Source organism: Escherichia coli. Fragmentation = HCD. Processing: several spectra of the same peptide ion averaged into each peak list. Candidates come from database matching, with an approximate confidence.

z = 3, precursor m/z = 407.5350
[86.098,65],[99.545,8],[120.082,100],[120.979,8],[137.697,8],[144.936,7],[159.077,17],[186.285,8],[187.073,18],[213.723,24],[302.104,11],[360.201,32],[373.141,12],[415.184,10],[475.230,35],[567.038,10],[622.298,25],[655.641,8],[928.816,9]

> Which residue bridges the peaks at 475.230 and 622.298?
Here the gap is 147.068, a match for phenylalanine (F) with its residue mass of 147.068.

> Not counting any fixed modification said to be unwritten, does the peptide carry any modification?
No reportable modification.

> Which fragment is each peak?
360.201 is y(3); 475.230 is y(4); 622.298 is y(5); 187.073 is b(2); 415.184 is b(4); 159.077 is a(2); 86.098 is imm L/I; 120.082 is imm F

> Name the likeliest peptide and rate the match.
DAIDALFDANR (confidence 0.99)

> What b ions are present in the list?
b2 and b4.

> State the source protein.
Fatty acid oxidation complex subunit alpha (fadB, P21177), residues 570 to 580.

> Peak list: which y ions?
y3, y4 and y5.